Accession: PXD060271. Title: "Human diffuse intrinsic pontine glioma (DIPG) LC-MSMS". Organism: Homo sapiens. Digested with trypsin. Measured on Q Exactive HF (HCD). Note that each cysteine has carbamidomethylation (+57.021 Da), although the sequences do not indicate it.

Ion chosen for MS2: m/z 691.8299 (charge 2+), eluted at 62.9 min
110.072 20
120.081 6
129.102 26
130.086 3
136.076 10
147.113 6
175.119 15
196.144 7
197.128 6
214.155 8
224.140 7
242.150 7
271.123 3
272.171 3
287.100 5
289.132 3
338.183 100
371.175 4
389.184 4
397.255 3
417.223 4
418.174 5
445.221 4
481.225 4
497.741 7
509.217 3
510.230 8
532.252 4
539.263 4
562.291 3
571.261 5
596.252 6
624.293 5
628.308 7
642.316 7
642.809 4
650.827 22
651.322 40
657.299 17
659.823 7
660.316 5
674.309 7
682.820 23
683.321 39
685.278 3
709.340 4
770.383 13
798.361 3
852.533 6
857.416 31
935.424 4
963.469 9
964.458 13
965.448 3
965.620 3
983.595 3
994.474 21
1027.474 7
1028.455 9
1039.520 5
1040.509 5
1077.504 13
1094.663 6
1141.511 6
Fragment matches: 175.119 -> y1, 338.183 -> y2, 510.230 -> y4, 657.299 -> y5, 770.383 -> y6, 857.416 -> y7, 994.474 -> y8, 497.741 -> y8 2+, 1141.511 -> y9, 571.261 -> y9 2+, 242.150 -> b2, 389.184 -> b3, 1077.504 -> y9-CH4SO, 539.263 -> y9-CH4SO 2+, 224.140 -> b2-H2O, 371.175 -> b3-H2O, 509.217 -> b4-NH3, 596.252 -> b5-NH3, 709.340 -> b6-NH3, 1027.474 -> b9-H2O, 1028.455 -> b9-NH3, 214.155 -> a2, 682.820 -> precursor-H2O 2+, 683.321 -> precursor-NH3 2+, 110.072 -> immonium H, 120.081 -> immonium F, 136.076 -> immonium Y
Likeliest peptide: QLM[Oxidation]HSLFGDYR
Confidence: very high, 99%
Modifications: oxidation on M3 | Chemical formula: C61H91N17O18S | Theoretical neutral mass: 1381.6449 Da | Share of listed intensity explained: 61% | Cleavages seen: 8 of 10 | From protein: UPF0488 protein C8orf33 (C8orf33, Q9H7E9) | Location: 157-167 | Taxon: Homo sapiens